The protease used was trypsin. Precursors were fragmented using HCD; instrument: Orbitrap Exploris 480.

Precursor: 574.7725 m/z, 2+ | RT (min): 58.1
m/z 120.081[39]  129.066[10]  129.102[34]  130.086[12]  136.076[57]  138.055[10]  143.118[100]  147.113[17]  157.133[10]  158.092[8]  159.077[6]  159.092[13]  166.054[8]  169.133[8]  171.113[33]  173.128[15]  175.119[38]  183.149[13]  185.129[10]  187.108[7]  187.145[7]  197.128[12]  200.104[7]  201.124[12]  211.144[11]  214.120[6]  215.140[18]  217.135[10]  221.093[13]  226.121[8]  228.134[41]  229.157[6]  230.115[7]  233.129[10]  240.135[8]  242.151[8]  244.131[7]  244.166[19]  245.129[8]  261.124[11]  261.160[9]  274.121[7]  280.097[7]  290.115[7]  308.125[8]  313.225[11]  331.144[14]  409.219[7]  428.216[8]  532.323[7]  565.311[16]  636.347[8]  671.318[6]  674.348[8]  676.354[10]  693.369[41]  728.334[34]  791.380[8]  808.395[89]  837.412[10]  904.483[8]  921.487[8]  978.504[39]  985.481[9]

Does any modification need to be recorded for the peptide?
No modifications to list.

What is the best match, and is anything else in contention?
YGSIGYAFDR
Estimated probability: 0.99

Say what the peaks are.
120.081 F immonium, 136.076 Y immonium, 158.092 y1-NH3, 175.119 y1, 221.093 b2, 290.115 b3-H2O, 308.125 b3, 671.318 y5, 728.334 y6, 985.481 y9

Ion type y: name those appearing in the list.
y1, y5, y6 and y9.

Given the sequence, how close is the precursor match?
The expected m/z is 574.7722, making the error +0.5 ppm.